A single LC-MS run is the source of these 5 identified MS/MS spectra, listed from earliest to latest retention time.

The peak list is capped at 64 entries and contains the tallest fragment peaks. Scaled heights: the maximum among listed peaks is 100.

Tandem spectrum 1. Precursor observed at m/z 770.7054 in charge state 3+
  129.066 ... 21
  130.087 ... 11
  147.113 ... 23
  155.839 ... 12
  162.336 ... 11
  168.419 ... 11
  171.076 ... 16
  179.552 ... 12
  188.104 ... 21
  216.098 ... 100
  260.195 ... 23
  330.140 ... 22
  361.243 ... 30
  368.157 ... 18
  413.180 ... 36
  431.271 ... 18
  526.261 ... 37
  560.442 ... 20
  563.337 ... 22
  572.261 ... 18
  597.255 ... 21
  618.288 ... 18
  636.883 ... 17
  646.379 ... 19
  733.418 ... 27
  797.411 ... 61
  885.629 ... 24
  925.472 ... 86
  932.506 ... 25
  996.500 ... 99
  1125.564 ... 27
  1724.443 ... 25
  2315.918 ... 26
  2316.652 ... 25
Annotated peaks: 147.113 -> y1 +K, 260.195 -> y2 +I, 361.243 -> y3 +T, 563.337 -> y5 +TT, 797.411 -> y7 +SM[Oxidation], 925.472 -> y8 +Q, 996.500 -> y9 +A, 216.098 -> b2 +NT, 330.140 -> b3 +N, 130.087 -> y1-NH3, 646.379 -> y6-CH4SO, 932.506 -> y9-CH4SO, 413.180 -> b4-H2O, 526.261 -> b5-H2O, 188.104 -> a2
Peptide matches:
#1 NTNTINNGTQQQAQSM[Oxidation]TTTIK (0.90)

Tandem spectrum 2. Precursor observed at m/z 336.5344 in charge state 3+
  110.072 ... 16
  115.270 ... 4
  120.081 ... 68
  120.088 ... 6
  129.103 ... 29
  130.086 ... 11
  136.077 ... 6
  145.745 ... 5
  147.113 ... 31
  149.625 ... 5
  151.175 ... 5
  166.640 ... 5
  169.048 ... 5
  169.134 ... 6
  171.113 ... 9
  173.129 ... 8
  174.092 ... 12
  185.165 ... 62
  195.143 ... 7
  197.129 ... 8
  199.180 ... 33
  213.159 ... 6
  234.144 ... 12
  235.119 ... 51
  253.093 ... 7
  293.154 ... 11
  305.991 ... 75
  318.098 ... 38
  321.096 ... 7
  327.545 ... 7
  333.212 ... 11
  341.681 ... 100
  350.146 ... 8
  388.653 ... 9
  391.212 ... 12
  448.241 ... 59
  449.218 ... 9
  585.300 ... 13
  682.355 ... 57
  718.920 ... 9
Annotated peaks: 147.113 -> y1 +K, 234.144 -> y2 +S, 333.212 -> y3 +V, 448.241 -> y4 +N[Deamidated], 585.300 -> y5 +H, 293.154 -> y5^2, 682.355 -> y6 +P, 341.681 -> y6^2, 391.212 -> y7^2 +V, 129.103 -> y1-H2O, 130.086 -> y1-NH3, 199.180 -> a2, 169.134 -> int. VP-CO, 185.165 -> int. IV-CO, 197.129 -> int. VP, 213.159 -> int. IV, 235.119 -> int. PH, 253.093 -> int. HN[Deamidated], 350.146 -> int. PHN[Deamidated], 449.218 -> int. VPHN[Deamidated], 110.072 -> Imm-H
Peptide matches:
#1 IIVPHN[Deamidated]VSK (0.99)

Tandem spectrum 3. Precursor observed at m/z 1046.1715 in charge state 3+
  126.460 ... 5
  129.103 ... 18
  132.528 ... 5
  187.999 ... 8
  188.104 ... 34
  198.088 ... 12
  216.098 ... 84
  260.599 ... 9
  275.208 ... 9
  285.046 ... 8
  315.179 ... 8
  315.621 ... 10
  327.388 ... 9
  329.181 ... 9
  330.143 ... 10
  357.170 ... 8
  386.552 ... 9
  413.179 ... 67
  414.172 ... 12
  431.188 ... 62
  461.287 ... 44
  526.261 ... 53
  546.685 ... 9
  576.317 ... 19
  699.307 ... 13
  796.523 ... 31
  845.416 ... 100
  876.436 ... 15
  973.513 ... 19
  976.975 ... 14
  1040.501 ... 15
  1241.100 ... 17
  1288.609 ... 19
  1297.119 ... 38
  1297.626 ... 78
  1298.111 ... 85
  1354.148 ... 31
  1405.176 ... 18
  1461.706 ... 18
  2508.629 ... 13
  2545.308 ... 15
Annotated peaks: 275.208 -> y2 +KK, 461.287 -> y3 +W, 576.317 -> y4 +D, 845.416 -> y7 +PGD, 973.513 -> y8 +K, 876.436 -> y15^2, 1297.119 -> y23^2, 216.098 -> b2 +NT, 330.143 -> b3 +N, 431.188 -> b4 +T, 129.103 -> y1-H2O, 1288.609 -> y23-NH3^2, 198.088 -> b2-H2O, 413.179 -> b4-H2O, 526.261 -> b5-H2O, 188.104 -> a2, 1040.501 -> p-NH3^3, 315.179 -> int. WK, 329.181 -> int. NTI, 699.307 -> int. PGDDWK, 1297.626 -> y23^2 isotope
Peptide matches:
#1 NTNTINNGTQQQAQSM[Oxidation]TTTIKPGDDWKK (0.90)

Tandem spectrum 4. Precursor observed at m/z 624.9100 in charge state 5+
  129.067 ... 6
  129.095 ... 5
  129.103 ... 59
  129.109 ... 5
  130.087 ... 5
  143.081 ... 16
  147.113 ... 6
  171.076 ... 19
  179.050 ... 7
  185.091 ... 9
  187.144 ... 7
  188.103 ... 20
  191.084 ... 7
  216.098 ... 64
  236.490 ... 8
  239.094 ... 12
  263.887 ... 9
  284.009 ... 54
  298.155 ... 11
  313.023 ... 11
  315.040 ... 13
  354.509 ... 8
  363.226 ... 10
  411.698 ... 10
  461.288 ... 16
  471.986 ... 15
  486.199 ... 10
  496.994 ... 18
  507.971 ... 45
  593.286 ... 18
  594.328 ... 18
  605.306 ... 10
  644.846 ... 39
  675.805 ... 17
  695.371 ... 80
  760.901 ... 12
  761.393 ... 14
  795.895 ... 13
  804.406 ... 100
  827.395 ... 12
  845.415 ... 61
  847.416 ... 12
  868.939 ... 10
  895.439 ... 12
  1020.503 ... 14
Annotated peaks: 147.113 -> y1 +K, 461.288 -> y3 +WK, 845.415 -> y7, 594.328 -> y10^2 +TIK, 644.846 -> y11^2 +T, 695.371 -> y12^2 +T, 760.901 -> y13^2 +M, 804.406 -> y14^2 +S, 216.098 -> b2 +NT, 129.103 -> y1-H2O, 130.087 -> y1-NH3, 827.395 -> y7-H2O, 795.895 -> y14-NH3^2, 895.439 -> y16-NH3^2, 188.103 -> a2
Peptide matches:
#1 NTNTINNGTQQQAQSMTTTIKPGDDWKK (0.90)

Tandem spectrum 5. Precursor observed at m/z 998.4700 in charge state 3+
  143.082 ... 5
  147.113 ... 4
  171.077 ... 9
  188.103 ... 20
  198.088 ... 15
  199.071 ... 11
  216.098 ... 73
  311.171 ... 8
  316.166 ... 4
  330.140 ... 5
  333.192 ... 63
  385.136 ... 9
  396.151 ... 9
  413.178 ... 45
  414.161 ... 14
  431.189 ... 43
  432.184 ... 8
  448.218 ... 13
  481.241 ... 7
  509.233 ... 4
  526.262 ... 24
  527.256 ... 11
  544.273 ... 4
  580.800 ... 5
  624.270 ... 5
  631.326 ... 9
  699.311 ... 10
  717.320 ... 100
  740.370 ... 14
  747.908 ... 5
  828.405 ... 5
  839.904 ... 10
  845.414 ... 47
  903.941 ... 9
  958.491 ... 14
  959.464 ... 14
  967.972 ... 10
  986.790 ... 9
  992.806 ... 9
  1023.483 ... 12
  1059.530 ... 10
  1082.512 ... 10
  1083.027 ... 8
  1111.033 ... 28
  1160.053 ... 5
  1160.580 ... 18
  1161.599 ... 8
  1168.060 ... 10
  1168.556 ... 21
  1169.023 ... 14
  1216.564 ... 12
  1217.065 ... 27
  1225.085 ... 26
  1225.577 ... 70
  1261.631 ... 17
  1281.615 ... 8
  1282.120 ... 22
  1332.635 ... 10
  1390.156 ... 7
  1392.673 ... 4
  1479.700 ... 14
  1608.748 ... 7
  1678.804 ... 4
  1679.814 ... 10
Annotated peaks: 147.113 -> y1 +K, 333.192 -> y2 +W, 448.218 -> y3 +D, 717.320 -> y6 +PGD, 845.414 -> y7 +K, 958.491 -> y8 +I, 1059.530 -> y9 +T, 1160.580 -> y10 +T, 580.800 -> y10^2, 1261.631 -> y11 +T, 631.326 -> y11^2, 1392.673 -> y12 +M, 1479.700 -> y13 +S, 740.370 -> y13^2, 1678.804 -> y15 +AQ, 839.904 -> y15^2, 903.941 -> y16^2 +Q, 967.972 -> y17^2 +Q, 1082.512 -> y19^2 +TQ, 1111.033 -> y20^2 +G, 1168.556 -> y21^2 +N[Deamidated], 1225.577 -> y22^2 +N, 1282.120 -> y23^2 +I, 1332.635 -> y24^2 +T, 216.098 -> b2 +NT, 330.140 -> b3 +N, 431.189 -> b4 +T, 544.273 -> b5 +I, 316.166 -> y2-NH3, 699.311 -> y6-H2O, 959.464 -> y17-NH3^2, 1023.483 -> y18-NH3^2, 1160.053 -> y21-NH3^2, 1216.564 -> y22-H2O^2, 1217.065 -> y22-NH3^2, 198.088 -> b2-H2O, 199.071 -> b2-NH3, 413.178 -> b4-H2O, 414.161 -> b4-NH3, 526.262 -> b5-H2O, 527.256 -> b5-NH3, 188.103 -> a2, 992.806 -> p-NH3^3, 385.136 -> int. PGDD
Peptide matches:
#1 NTNTINN[Deamidated]GTQQQAQSMTTTIKPGDDWK (0.85)
#2 NTNTIN[Deamidated]NGTQQQAQSMTTTIKPGDDWK (0.10)
The site of the modification is ambiguous.

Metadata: The sample was prepared from Homo sapiens. Protease for the digest: trypsin. The fragmentation method was HCD.